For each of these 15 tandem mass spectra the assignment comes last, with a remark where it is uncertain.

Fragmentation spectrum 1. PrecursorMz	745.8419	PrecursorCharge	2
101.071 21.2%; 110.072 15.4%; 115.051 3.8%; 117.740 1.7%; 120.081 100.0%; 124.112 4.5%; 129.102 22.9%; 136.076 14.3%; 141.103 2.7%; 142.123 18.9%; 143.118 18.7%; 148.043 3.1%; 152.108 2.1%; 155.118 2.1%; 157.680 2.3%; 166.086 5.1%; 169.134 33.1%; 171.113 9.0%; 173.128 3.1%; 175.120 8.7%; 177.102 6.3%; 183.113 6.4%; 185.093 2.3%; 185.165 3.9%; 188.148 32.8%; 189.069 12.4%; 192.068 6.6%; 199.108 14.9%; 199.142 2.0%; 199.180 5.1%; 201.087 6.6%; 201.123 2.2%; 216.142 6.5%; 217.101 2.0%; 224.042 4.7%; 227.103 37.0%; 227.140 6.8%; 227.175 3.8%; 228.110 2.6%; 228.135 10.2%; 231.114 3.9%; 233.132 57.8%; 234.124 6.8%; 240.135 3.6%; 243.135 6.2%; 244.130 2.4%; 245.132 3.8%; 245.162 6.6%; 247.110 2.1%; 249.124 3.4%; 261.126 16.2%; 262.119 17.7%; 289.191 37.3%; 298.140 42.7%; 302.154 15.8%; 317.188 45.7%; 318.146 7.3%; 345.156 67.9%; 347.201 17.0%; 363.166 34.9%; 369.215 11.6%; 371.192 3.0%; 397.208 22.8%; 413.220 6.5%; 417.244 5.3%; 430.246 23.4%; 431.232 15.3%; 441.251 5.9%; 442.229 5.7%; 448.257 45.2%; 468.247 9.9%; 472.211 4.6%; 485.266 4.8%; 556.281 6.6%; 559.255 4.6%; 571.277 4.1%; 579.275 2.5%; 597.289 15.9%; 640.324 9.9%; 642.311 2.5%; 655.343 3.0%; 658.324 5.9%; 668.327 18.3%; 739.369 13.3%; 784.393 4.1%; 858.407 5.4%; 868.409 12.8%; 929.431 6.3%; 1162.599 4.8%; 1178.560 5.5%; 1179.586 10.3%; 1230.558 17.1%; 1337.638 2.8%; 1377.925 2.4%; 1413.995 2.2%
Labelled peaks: imm(F) at 120.08 | y1-H2O at 129.10 | a2 at 233.13 | b2 at 261.13 | y3 at 441.25 | y4 at 556.28 | y5 at 655.34 | y6 at 784.39 | y10 at 1230.56
Best hit: M[Oxidation]ISETEEVDFFK
ID confidence: 0.90

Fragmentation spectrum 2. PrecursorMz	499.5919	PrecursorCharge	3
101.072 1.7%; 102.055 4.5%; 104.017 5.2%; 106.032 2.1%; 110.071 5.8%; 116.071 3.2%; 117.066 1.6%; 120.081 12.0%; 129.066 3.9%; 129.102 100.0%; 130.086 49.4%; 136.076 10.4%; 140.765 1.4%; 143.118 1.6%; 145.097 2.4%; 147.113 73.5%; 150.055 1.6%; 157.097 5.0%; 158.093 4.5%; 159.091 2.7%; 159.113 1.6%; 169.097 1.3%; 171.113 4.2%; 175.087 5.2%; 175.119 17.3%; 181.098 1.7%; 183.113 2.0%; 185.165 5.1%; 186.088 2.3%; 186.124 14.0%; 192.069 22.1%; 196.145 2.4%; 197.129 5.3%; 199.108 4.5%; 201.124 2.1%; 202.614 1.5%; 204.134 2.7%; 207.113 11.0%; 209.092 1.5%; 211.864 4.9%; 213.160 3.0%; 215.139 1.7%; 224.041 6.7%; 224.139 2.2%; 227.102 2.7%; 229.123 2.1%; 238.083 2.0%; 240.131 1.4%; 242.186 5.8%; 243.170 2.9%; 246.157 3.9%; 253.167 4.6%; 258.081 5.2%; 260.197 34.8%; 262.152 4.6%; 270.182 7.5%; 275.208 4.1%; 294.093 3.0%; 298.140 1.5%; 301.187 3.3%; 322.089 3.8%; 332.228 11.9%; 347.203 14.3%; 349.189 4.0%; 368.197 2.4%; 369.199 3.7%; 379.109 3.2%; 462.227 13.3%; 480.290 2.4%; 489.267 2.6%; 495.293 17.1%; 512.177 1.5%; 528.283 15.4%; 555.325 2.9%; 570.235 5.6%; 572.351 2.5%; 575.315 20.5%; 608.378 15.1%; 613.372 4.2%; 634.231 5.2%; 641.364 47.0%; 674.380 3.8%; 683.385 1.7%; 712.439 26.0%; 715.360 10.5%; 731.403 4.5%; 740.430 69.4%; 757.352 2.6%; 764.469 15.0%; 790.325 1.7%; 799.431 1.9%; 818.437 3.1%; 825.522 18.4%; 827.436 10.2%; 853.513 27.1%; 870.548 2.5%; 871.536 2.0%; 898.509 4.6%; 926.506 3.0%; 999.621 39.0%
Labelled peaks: y1-H2O at 129.10 | y1-NH3 at 130.09 | imm(Y) at 136.08 | y1 at 147.11 | GVL internal at 270.18 | y2 at 275.21 | a2 at 294.09 | b2 at 322.09 | y3 at 332.23 | YGK internal at 349.19 | b3 at 379.11 | y4 at 495.29 | b6-CH4SO at 570.24 | y5 at 608.38 | b6 at 634.23 | y7 at 764.47 | b8 at 790.33
Best hit: M[+15.9949]C[+71.0371]GPTGVGVLYGKK
ID confidence: 0.90

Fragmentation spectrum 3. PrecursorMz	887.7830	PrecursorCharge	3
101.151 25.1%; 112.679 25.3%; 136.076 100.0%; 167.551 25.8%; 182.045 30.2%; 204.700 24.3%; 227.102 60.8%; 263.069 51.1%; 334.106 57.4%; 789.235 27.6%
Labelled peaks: imm(Y) at 136.08 | PE internal at 227.10 | b2 at 263.07 | b3 at 334.11
Best hit: DM[Oxidation]AVLADHLITDYPEILETSSIAK
ID confidence: 0.60

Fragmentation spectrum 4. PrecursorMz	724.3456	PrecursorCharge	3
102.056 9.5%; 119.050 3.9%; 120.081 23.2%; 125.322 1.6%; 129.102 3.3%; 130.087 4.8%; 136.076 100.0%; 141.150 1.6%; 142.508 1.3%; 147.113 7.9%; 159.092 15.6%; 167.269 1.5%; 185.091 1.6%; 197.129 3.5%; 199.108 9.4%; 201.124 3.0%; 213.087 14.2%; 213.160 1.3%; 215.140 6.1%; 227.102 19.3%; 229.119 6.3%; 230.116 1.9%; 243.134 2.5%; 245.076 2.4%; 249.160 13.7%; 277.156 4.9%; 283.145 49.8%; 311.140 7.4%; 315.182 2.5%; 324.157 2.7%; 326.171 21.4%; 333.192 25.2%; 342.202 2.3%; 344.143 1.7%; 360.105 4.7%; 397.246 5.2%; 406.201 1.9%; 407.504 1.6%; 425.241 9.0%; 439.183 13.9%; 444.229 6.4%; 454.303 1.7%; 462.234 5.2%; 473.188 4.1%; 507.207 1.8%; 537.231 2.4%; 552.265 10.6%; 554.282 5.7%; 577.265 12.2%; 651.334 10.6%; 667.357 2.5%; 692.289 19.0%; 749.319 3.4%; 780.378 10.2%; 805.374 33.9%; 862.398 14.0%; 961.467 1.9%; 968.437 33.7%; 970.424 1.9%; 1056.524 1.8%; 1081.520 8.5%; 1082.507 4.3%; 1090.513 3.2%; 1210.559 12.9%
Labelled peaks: imm(E) at 102.06 | imm(F) at 120.08 | y1-H2O at 129.10 | y1-NH3 at 130.09 | imm(Y) at 136.08 | y1 at 147.11 | imm(W) at 159.09 | PD-CO internal at 185.09 | PE-CO internal at 199.11 | DL-CO internal at 201.12 | PD internal at 213.09 | LV internal at 213.16 | EL-CO internal at 215.14 | PE internal at 227.10 | DL internal at 229.12 | EL internal at 243.13 | DE internal at 245.08 | LY-CO internal at 249.16 | LY internal at 277.16 | a2 at 283.15 | b2 at 311.14 | y2-H2O at 315.18 | PEP internal at 324.16 | PDL internal at 326.17 | y2 at 333.19 | LVE internal at 342.20 | IDD internal at 344.14 | DDE internal at 360.11 | ELY internal at 406.20 | PDLV internal at 425.24 | PEPD internal at 439.18 | y3-H2O at 444.23 | y3 at 462.23 | IDDE internal at 473.19 | YIDD internal at 507.21 | b4 at 537.23 | PEPDL internal at 552.27 | PDLVE internal at 554.28 | y4 at 577.27 | PEPDLV internal at 651.33 | y5 at 692.29 | b6 at 749.32 | y6 at 805.37 | b7 at 862.40 | b8 at 961.47 | y7 at 968.44 | y8 at 1081.52 | b9 at 1090.51 | y9 at 1210.56
Best hit: YFPEPDLVELYIDDEWK
ID confidence: 0.99

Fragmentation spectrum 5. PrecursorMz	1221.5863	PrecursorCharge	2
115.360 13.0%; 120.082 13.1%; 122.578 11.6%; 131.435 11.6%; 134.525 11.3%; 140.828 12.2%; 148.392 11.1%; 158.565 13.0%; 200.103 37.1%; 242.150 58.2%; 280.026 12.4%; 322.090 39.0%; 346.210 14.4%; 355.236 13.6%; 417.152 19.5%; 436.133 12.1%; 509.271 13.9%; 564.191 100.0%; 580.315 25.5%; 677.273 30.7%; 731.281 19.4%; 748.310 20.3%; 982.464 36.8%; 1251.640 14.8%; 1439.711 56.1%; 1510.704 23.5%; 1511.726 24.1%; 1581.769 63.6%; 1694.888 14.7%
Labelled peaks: AQ internal at 200.10 | QI internal at 242.15 | b2 at 322.09 | y3 at 346.21 | C[+71.0371]NQ internal at 417.15 | b3 at 436.13 | y4 at 509.27 | b4 at 564.19 | y5 at 580.32 | b5 at 677.27 | b6-NH3 at 731.28 | b6 at 748.31 | y9 at 982.46 | y12 at 1251.64 | y14 at 1439.71 | y16 at 1581.77 | y17 at 1694.89
Best hit: M[+15.9949]C[+71.0371]NQIAIAAGMIGVAEAMAYAQK
ID confidence: 0.90

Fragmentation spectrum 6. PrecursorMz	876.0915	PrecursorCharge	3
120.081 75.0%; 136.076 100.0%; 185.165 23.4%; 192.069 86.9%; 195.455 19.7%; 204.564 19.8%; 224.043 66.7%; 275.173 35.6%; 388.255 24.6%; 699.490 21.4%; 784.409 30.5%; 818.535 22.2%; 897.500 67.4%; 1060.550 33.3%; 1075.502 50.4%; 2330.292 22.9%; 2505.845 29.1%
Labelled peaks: imm(F) at 120.08 | imm(Y) at 136.08 | y3 at 275.17 | y4 at 388.26 | b7 at 784.41 | b8 at 897.50 | b9 at 1060.55 | y11 at 1075.50
Best hit: RVPC[+71.0371]ASVIYAFSDAGDNQSADLGAK
ID confidence: 0.90

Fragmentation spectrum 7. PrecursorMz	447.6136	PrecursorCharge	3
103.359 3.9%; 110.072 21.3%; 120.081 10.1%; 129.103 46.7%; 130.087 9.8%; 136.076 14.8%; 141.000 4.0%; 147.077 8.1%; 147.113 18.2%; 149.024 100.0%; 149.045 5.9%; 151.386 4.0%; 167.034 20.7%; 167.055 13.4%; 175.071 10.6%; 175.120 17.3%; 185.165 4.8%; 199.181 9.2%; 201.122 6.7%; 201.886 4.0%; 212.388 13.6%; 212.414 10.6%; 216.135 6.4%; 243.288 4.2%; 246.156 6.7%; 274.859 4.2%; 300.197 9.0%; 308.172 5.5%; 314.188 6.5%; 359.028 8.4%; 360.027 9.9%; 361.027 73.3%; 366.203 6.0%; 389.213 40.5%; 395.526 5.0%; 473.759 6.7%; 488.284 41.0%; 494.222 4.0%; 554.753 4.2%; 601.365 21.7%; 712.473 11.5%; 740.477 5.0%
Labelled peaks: y1-H2O at 129.10 | y1-NH3 at 130.09 | a2 at 147.08 | y1 at 147.11 | b2 at 175.07 | y2-NH3 at 201.12 | b4 2+ at 216.14 | y5 at 389.21 | y6 at 488.28 | y7 at 601.37 | a7 at 712.47 | b7 at 740.48
Best hit: SSKKPVILVGGGAK
ID confidence: 0.90

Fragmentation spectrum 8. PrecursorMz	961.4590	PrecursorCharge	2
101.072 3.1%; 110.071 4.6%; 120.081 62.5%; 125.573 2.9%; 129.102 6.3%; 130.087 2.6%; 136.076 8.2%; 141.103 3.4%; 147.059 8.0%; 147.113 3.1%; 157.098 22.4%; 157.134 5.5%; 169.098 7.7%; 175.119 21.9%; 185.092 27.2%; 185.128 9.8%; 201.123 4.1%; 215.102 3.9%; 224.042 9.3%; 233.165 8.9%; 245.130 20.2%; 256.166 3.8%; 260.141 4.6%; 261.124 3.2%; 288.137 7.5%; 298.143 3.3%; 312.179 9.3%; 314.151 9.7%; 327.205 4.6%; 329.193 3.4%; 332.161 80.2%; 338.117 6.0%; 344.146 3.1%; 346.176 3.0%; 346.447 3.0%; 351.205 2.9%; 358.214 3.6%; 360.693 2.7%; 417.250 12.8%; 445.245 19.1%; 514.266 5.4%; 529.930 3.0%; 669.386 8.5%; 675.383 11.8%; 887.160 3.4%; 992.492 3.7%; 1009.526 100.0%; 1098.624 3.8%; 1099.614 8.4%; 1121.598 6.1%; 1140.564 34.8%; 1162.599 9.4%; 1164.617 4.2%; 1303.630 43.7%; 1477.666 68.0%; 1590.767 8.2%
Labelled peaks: imm(H) at 110.07 | imm(F) at 120.08 | imm(Y) at 136.08 | a2 at 157.10 | y1 at 175.12 | b2 at 185.09 | PF internal at 245.13 | IC[+71.0371]-CO internal at 260.14 | IC[+71.0371] internal at 288.14 | y2 at 312.18 | b3-H2O at 314.15 | b3 at 332.16 | C[+71.0371]Y internal at 338.12 | PFI internal at 358.21 | a4 at 417.25 | b4 at 445.25 | y5 at 669.39 | y8-NH3 at 992.49 | y8 at 1009.53 | y9 at 1140.56 | y10 at 1303.63 | y11 at 1477.67 | y12 at 1590.77
Best hit: SPFIC[+71.0371]YMPNELMIHR
ID confidence: 0.90

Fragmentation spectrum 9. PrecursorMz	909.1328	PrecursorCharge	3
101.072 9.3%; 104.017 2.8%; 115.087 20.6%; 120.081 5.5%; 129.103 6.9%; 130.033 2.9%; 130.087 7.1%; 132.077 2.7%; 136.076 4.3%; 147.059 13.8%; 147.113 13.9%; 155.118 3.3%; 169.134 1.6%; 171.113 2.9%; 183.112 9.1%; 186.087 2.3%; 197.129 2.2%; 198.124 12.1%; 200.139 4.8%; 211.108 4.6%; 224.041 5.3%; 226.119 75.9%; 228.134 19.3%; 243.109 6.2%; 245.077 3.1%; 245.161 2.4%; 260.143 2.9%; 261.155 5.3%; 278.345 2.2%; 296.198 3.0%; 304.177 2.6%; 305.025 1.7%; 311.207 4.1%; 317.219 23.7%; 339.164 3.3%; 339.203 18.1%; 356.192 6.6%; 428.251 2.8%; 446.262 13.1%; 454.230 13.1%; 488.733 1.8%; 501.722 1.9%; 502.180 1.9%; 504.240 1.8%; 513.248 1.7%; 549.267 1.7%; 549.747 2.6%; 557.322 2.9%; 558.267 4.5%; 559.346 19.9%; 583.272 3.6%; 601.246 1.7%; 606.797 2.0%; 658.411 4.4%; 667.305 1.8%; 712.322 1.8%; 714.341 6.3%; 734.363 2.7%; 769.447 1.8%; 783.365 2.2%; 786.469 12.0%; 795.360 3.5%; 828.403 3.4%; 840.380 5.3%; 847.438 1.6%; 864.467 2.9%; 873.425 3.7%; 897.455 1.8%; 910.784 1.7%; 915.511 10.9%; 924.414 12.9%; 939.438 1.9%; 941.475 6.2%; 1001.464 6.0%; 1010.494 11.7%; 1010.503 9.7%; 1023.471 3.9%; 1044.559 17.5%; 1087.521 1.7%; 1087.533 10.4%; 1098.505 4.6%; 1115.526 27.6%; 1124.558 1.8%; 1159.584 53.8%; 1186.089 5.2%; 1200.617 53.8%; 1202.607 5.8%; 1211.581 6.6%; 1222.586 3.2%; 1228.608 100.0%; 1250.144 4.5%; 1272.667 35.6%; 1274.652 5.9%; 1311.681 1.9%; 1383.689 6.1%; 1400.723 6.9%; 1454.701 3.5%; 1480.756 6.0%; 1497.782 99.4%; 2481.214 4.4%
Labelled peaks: imm(Q) at 101.07 | y1-H2O at 129.10 | y1-NH3 at 130.09 | y1 at 147.11 | GL internal at 171.11 | PQ-CO internal at 198.12 | a2 at 200.14 | b2-NH3 at 211.11 | PQ internal at 226.12 | b2 at 228.13 | NQ internal at 243.11 | DE internal at 245.08 | y3 at 317.22 | b3-NH3 at 339.16 | IPQ internal at 339.20 | b3 at 356.19 | y4-H2O at 428.25 | y4 at 446.26 | PQID internal at 454.23 | DEEQ internal at 502.18 | C[+71.0371]IPQ internal at 513.25 | b9-H2O 2+ at 549.27 | b9-NH3 2+ at 549.75 | RLC[+71.0371]I internal at 557.32 | b9 2+ at 558.27 | y5 at 559.35 | PQIDE internal at 583.27 | y6 at 658.41 | y7-NH3 at 769.45 | y7 at 786.47 | b7 at 828.40 | y8 at 915.51 | b8 at 941.48 | y9 at 1044.56 | a9 at 1087.53 | b9-NH3 at 1098.51 | b9 at 1115.53 | y10 at 1159.58 | a10 at 1200.62 | b10-NH3 at 1211.58 | b10 at 1228.61 | y11 at 1272.67 | y12-NH3 at 1383.69 | y12 at 1400.72 | y13-NH3 at 1480.76 | y13 at 1497.78 | y21-NH3 at 2481.21
Best hit: LNQSNDRLC[+71.0371]IPQIDEEQVLEGLK
ID confidence: 0.90

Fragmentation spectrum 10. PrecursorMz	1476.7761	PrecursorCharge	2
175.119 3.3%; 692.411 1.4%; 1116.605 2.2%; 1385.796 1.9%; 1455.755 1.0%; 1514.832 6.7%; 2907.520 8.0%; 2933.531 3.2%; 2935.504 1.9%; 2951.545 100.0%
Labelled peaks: y1 at 175.12 | y6 at 692.41 | y10 at 1116.61 | y12 at 1385.80 | y13 at 1514.83
Best hit: TLATQGIQTYVFDELRPTPELSFAVR
ID confidence: 0.60

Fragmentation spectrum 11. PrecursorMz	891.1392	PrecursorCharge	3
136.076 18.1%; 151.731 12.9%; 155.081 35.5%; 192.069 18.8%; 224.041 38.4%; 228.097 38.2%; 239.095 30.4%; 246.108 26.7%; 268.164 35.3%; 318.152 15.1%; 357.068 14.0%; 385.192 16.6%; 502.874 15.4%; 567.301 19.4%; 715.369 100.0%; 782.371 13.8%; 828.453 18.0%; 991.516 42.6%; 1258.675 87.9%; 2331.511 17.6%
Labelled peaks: imm(Y) at 136.08 | PG internal at 155.08 | b3-H2O at 228.10 | b3 at 246.11 | PGI internal at 268.16 | y7 at 715.37 | y8 at 828.45 | y9 at 991.52 | y12 at 1258.68
Best hit: SSAILEPGMVVTVEPGIYIPETGGVR
ID confidence: 0.60

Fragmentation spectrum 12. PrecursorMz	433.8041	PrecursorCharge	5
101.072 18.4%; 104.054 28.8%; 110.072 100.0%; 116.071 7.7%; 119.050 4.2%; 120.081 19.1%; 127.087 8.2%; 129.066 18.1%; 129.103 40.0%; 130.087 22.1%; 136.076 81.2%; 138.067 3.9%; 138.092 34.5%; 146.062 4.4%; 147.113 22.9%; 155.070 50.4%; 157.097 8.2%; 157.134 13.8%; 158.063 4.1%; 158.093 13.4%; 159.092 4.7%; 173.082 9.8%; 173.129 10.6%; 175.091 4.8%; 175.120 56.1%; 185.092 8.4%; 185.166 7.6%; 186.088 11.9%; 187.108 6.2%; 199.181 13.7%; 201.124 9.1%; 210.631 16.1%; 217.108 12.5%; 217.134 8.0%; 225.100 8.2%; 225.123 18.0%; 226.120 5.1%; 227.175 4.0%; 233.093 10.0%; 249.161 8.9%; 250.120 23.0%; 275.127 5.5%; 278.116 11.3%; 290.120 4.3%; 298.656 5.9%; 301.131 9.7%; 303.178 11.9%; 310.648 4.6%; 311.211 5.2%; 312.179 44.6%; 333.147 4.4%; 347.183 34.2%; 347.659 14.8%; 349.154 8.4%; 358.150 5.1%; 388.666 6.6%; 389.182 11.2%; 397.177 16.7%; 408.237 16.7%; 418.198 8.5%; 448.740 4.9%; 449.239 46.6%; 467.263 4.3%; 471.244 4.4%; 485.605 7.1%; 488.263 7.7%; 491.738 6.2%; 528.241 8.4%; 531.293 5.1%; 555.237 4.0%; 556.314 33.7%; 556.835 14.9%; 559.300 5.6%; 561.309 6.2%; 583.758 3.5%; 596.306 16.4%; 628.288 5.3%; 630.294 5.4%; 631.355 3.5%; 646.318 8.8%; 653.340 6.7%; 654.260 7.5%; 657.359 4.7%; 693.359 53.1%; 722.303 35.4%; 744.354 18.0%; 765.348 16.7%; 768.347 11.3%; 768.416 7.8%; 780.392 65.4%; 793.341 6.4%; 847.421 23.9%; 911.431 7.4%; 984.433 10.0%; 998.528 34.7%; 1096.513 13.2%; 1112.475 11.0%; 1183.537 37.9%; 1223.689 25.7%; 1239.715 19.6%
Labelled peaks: a2 at 101.07 | imm(M) at 104.05 | imm(H) at 110.07 | imm(F) at 120.08 | b2 at 129.07 | imm(Y) at 136.08 | SP-CO internal at 157.10 | y1-NH3 at 158.09 | y1 at 175.12 | SP internal at 185.09 | NA internal at 186.09 | SH internal at 225.10 | y3 2+ at 225.12 | YN-CO internal at 250.12 | HH internal at 275.13 | YN internal at 278.12 | AMS internal at 290.12 | y4 2+ at 298.66 | y2 at 312.18 | y5 2+ at 347.18 | YNA internal at 349.15 | b8 2+ at 397.18 | y3 at 449.24 | y8 2+ at 491.74 | b6 at 555.24 | b11-NH3 2+ at 583.76 | y4 at 596.31 | y10 2+ at 630.29 | y5 at 693.36 | a8 at 765.35 | y6 at 780.39 | b8 at 793.34 | y7 at 911.43 | y9 at 1096.51 | b11 at 1183.54
Best hit: AGASHMTHLYNAMSPFHHR
ID confidence: 0.99

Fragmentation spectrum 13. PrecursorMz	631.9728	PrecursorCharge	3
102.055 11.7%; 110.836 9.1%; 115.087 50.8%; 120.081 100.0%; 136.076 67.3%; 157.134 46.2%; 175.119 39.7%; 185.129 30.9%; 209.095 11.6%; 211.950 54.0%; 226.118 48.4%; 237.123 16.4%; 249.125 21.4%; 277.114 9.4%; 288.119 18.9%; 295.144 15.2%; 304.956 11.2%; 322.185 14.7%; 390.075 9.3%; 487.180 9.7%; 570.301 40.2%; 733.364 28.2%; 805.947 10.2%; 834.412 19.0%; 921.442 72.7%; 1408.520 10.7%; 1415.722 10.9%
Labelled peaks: imm(E) at 102.06 | imm(F) at 120.08 | imm(Y) at 136.08 | a2 at 157.13 | y1 at 175.12 | b2 at 185.13 | PQ internal at 226.12 | FT internal at 249.13 | ETG internal at 288.12 | y2 at 322.19 | y4 at 570.30 | y5 at 733.36 | y6 at 834.41 | y7 at 921.44
Best hit: IAFETGEPQSTYFTFR
ID confidence: 0.90

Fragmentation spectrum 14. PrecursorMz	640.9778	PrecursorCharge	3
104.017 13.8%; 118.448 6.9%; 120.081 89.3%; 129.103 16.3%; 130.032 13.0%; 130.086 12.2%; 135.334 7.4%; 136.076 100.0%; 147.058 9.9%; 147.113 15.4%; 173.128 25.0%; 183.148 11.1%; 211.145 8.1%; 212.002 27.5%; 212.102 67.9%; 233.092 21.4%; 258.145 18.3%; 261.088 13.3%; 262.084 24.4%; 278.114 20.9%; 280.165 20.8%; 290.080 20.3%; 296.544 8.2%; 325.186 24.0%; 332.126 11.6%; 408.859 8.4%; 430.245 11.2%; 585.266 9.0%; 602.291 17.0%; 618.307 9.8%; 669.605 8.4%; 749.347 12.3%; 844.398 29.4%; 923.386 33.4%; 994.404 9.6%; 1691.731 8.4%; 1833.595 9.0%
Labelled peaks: y1-H2O at 129.10 | y1-NH3 at 130.09 | imm(Y) at 136.08 | y1 at 147.11 | y2-H2O at 258.15 | b2-NH3 at 261.09 | b2 at 278.11 | PNL internal at 325.19 | b5-NH3 at 585.27 | b5 at 602.29 | y5 at 618.31 | y6 at 749.35 | y7 at 923.39
Best hit: YNPNLPLSVC[+71.0371]MENVEK
ID confidence: 0.90

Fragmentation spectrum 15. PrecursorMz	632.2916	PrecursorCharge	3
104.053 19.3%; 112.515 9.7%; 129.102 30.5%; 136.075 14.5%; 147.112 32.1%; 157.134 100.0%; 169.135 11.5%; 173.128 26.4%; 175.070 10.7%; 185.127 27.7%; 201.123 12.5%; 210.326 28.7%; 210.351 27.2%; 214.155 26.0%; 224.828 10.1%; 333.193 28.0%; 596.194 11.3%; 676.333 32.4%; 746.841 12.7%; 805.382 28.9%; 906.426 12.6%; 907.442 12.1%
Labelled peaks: imm(M) at 104.05 | y1-H2O at 129.10 | y1 at 147.11 | a2 at 157.13 | LS-CO internal at 173.13 | b2 at 185.13 | LS internal at 201.12 | y2 at 333.19 | y6 at 676.33 | y7 at 805.38 | y8 at 906.43
Best hit: ALSDGNTAQMTEASANWK
ID confidence: 0.90

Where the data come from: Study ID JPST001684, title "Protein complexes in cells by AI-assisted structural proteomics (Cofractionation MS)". This one is from Bacillus subtilis subsp. subtilis str. 168. Peptides were generated by digestion with trypsin. Acquired on Q Exactive.